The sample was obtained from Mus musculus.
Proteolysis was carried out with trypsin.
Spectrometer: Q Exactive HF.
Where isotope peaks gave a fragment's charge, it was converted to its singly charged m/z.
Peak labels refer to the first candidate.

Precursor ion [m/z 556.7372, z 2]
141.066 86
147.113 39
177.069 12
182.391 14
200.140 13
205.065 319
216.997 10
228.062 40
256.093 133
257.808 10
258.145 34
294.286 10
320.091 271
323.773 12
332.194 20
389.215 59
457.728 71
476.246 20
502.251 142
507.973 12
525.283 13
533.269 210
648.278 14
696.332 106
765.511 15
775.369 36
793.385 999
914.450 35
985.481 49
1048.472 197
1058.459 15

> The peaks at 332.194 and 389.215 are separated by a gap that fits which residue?
They sit 57.021 apart, and that matches glycine (G) (residue mass 57.021).

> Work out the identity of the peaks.
147.113 [y1+] | 332.194 [y3+] | 389.215 [y4+] | 476.246 [y5+] | 533.269 [y6+] | 696.332 [y7+] | 793.385 [y8+] | 205.065 [b2+] | 320.091 [b3+] | 258.145 [y2-NH3+] | 775.369 [y8-H2O+] | 141.066 [b2-CH4SO+] | 256.093 [b3-CH4SO+] | 177.069 [a2+]

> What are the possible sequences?
M[+15.9949]GDPYGSGGQK (0.99)

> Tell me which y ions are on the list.
y1, y3, y4, y5, y6, y7 and y8.

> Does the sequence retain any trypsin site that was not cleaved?
It has none.

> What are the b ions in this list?
b2 and b3.

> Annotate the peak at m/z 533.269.
It is y6+ at m/z 533.269: the last 6 residues (GSGGQK), charge 1+.